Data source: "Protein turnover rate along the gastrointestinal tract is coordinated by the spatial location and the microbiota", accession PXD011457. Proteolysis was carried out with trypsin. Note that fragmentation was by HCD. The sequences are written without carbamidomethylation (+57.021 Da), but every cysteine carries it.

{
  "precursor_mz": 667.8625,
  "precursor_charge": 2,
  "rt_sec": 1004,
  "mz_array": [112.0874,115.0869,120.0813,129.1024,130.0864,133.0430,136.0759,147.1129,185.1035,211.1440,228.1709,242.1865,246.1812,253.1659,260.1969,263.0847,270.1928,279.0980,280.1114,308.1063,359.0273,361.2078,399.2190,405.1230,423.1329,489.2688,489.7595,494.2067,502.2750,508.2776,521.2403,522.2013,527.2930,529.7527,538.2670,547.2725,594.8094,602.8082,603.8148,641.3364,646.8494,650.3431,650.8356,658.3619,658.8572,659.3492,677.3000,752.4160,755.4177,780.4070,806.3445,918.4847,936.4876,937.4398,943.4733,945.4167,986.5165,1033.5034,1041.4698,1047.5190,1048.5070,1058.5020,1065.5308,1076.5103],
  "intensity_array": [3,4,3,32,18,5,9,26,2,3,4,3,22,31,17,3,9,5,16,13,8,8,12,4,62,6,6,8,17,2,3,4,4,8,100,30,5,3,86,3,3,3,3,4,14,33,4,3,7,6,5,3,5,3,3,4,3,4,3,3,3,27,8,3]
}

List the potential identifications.
IREQNRYDLK
Estimated confidence: confident, 99%

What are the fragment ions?
  112.0874 Imm-R-NH3
  129.1024 y1-H2O
  130.0864 y1-NH3
  136.0759 Imm-Y
  147.1129 y1
  242.1865 y2-H2O
  253.1659 b2-NH3
  260.1969 y2
  270.1928 b2
  279.0980 internal YD
  399.2190 b6++
  527.2930 b4
  529.7527 b8-NH3++
  538.2670 b8++
  594.8094 b9++
  602.8082 y9-NH3++
  641.3364 b5
  658.8572 precursor-H2O++
  659.3492 precursor-NH3++
  780.4070 b6-NH3
  918.4847 y7-H2O
  936.4876 y7
  943.4733 b7-NH3
  1047.5190 y8-H2O
  1048.5070 y8-NH3
  1058.5020 b8-NH3
  1065.5308 y8

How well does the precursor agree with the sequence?
m/z calculated: 667.8624. Resulting error: +0.1 ppm.

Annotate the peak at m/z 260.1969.
m/z 260.1969, ion y2, the last 2 residues (LK), charge 1+.

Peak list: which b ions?
b2, b4, b5, b6, b8 and b9.